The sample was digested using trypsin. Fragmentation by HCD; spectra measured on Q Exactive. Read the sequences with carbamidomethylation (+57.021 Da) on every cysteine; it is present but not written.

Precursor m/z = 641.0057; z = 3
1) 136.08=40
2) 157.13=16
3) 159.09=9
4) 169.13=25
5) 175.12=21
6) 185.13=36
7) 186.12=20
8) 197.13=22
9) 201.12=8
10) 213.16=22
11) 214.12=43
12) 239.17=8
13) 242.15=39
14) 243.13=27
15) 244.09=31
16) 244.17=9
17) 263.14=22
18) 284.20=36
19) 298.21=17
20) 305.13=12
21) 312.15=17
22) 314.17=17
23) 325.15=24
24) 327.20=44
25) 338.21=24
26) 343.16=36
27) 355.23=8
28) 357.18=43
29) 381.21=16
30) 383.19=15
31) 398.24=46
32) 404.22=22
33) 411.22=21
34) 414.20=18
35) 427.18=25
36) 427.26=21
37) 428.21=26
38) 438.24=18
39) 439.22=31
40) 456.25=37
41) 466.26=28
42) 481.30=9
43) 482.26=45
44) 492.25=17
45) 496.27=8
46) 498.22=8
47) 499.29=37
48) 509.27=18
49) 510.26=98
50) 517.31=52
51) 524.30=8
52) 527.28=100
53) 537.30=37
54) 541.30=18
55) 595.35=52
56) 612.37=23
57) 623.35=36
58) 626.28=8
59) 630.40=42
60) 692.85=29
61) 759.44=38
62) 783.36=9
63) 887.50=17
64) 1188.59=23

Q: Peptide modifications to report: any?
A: Yes. Modification list: cyclisation to pyroglutamate on the N-terminus.

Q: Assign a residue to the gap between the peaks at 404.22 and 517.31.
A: Peak-to-peak difference 113.09; matches leucine or isoleucine (L/I), residue mass 113.08.

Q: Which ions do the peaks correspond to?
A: 175.12 y1, 197.13 a2, 312.15 internal PVD, 338.21 b3, 355.23 internal LLQ, 383.19 internal APVD, 404.22 y3, 427.18 internal PVDD, 466.26 b4, 498.22 internal PVDDA, 517.31 y4, 537.30 b5, 626.28 internal PVDDAQ, 630.40 y5, 692.85 y12 2+, 759.44 y6, 887.50 y7, 1188.59 y10

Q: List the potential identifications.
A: (-17.03)-QLLQAPVDDAQEILQTR
Est. probability: 0.99

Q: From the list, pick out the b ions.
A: b3, b4 and b5.

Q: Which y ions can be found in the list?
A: y1, y3, y4, y5, y6, y7, y10 and y12.